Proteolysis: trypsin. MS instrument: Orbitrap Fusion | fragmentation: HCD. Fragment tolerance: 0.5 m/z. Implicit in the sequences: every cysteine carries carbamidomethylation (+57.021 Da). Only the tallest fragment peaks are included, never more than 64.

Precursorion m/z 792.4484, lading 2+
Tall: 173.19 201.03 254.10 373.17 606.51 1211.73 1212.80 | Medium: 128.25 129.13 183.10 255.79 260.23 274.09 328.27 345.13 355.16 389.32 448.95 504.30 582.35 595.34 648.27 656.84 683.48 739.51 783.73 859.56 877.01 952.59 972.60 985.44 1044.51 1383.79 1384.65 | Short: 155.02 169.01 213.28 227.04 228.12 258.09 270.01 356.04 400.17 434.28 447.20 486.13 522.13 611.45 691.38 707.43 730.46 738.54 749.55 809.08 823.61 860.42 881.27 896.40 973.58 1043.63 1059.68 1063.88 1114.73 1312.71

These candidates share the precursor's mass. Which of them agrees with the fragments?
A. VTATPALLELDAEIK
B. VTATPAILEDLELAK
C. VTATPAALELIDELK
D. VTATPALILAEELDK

Option: C; peptide: VTATPAALELIDELK.

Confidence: 99%
Matched peaks:
1211.73  y11
606.51  y11^2
201.03  b2
254.10  b3-H2O
173.19  a2
1212.80  y11 13C
373.17  b4
183.10  b2-H2O
859.56  y7
656.84  y12^2
504.30  y4
783.73  parent-H2O^2
355.16  b4-H2O
260.23  y2
972.60  y8
389.32  y3
1383.79  y13
1384.65  y13 13C
1312.71  y12
730.46  y6
1043.63  y9
860.42  y7 13C
1114.73  y10
707.43  b8-H2O
973.58  y8 13C